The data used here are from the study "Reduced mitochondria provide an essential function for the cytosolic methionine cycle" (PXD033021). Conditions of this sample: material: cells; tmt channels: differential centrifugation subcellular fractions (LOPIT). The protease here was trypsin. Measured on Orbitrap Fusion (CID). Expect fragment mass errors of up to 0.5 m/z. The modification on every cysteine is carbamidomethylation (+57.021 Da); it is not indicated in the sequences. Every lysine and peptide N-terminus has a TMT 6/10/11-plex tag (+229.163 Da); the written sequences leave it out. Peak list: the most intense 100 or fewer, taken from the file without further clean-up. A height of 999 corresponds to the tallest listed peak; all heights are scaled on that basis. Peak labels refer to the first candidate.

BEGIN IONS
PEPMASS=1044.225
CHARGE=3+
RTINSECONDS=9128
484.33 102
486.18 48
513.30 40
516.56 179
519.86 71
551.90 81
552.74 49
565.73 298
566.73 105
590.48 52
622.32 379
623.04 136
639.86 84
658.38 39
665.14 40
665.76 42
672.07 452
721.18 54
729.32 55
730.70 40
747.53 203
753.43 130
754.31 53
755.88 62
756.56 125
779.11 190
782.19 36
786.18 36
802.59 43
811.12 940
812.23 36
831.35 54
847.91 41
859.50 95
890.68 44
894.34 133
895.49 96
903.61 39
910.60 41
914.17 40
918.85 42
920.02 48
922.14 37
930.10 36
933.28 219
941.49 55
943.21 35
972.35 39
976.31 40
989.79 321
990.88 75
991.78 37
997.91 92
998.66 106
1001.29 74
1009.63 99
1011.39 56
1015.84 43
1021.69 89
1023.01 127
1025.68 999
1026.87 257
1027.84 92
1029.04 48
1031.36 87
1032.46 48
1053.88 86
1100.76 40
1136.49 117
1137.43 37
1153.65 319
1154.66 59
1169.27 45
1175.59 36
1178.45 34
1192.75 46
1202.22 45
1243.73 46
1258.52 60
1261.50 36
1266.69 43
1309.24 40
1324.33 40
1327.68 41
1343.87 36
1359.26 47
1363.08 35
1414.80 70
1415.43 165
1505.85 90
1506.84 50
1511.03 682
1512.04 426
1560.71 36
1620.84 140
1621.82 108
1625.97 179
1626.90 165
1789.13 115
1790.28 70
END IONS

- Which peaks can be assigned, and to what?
  1025.68: y10; 1153.65: y11 +Q; 1266.69: y12 +L; 1511.03: y14 +PF; 1625.97: y15 +D; 1789.13: y16 +Y; 1001.29: y18^2 +IV; 1359.26: y24^2; 747.53: b5; 1031.36: b7 +M(+15.99)H; 516.56: b7^2; 1243.73: b9 +VI; 622.32: b9^2; 672.07: b10^2 +V; 1505.85: b11 +Y; 753.43: b11^2; 1620.84: b12 +D; 811.12: b12^2; 859.50: b13^2 +P; 933.28: b14^2 +F; 989.79: b15^2 +L; 1053.88: b16^2 +Q; 1414.80: b23^2; 910.60: y9-H2O; 1026.87: y10 13C; 1032.46: b7 13C; 1154.66: y11 13C; 1506.84: b11 13C; 1512.04: y14 13C; 1621.82: b12 13C; 1626.90: y15 13C; 1790.28: y16 13C

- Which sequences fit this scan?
  AIAFDM(+15.99)HVIVYDPFLQPAQIEAIGAR (confident, 99%)

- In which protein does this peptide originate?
  Phosphoglycerate dehydrogenase (PAPYR_6384, A0ABQ8UHT1), residues 185 to 210.

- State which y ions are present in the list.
  y10, y11, y12, y14, y15, y16, y18 and y24.

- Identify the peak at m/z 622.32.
  The m/z 622.32 peak is b9^2, meaning the first 9 residues (AIAFDMHVI), charge 2+.

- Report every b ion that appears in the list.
  b5, b7, b9, b10, b11, b12, b13, b14, b15, b16 and b23.